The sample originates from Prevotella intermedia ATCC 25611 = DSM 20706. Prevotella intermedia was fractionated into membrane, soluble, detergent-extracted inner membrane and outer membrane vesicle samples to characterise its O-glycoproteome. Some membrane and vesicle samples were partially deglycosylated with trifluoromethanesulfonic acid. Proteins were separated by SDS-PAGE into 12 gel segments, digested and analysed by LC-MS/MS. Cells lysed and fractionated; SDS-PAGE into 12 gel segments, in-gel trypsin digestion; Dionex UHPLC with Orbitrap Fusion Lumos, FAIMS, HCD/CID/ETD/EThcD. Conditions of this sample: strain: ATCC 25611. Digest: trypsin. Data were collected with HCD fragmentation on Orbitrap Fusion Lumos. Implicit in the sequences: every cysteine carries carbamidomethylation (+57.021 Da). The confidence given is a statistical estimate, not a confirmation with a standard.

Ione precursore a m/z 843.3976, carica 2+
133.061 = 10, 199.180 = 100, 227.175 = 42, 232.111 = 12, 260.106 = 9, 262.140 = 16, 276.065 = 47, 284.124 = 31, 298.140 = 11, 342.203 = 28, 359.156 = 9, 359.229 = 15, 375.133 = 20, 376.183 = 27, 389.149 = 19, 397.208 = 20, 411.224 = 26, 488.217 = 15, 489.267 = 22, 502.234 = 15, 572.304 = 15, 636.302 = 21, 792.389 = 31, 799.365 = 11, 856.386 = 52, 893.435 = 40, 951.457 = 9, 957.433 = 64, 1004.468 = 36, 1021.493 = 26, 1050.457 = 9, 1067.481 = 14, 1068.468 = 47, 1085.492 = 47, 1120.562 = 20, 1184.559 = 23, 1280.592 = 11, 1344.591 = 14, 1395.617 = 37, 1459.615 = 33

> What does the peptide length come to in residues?
Number of residues: 14.

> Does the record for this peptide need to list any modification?
Yes, list oxidation on M10.

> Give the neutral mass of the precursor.
The expression (m/z − 1.00728) × 2 evaluates to 1684.781 Da.

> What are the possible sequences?
IIDCVQTGYM[Oxidation]LNDK, 99%

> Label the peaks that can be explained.
a(2)+ 199.180 | b(2)+ 227.175 | int. CV-CO 232.111 | int. CV 260.106 | y(2)+ 262.140 | int. DC 276.065 | b(3)+ 342.203 | y(3)-NH3+ 359.156 | int. DCV 375.133 | y(3)+ 376.183 | int. IDC 389.149 | int. IDCV 488.217 | y(4)+ 489.267 | b(4)+ 502.234 | y(5)-CH4SO+ 572.304 | y(5)+ 636.302 | y(7)-CH4SO+ 792.389 | y(6)+ 799.365 | y(7)+ 856.386 | y(8)-CH4SO+ 893.435 | y(8)+ 957.433 | y(9)-CH4SO+ 1021.493 | y(9)-H2O+ 1067.481 | y(9)-NH3+ 1068.468 | y(9)+ 1085.492 | y(10)-CH4SO+ 1120.562 | y(10)+ 1184.559 | y(11)-CH4SO+ 1280.592 | y(11)+ 1344.591 | y(12)-CH4SO+ 1395.617 | y(12)+ 1459.615

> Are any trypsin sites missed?
Zero.